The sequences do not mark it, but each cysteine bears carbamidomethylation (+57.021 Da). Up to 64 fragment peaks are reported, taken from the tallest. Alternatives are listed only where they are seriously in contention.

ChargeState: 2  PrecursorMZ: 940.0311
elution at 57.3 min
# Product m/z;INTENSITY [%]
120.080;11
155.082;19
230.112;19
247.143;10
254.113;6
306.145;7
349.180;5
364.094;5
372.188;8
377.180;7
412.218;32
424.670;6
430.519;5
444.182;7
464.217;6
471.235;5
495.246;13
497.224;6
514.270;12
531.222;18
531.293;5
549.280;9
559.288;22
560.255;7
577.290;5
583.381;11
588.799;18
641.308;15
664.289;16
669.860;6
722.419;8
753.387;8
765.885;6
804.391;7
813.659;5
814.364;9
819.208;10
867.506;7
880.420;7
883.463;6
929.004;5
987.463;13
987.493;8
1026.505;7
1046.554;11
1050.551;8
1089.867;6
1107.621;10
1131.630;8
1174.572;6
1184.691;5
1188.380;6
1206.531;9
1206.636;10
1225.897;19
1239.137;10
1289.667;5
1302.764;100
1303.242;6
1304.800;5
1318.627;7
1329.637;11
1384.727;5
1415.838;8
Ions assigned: 1302.764 y_11+; 1415.838 y_12+ +I; 230.112 b_3+ +TGA; 377.180 b_4+ +F; 464.217 b_5+ +S; 577.290 b_6+ +I; 559.288 b_6-H2O+; 306.145 int. AFS; 120.080 F immonium
Possible sequences: {"TGAFSIPVIQIVYETLK": "fairly confident"}
Theoretical neutral mass: 1878.0503 Da
Protein match: ATP-dependent RNA helicase DDX1 (DDX1, Q92499)
Position in protein: 53-69
Protein's organism: Homo sapiens
Order not fixed by the main ion series: T1-A3, P7-K17

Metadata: The sample material stems from Homo sapiens. Sample details: strain: HepaRG; material: differentiated HepaRG cells; genotype: vector control. enzyme=trypsin. Run on 6550 iFunnel Q-TOF LC/MS.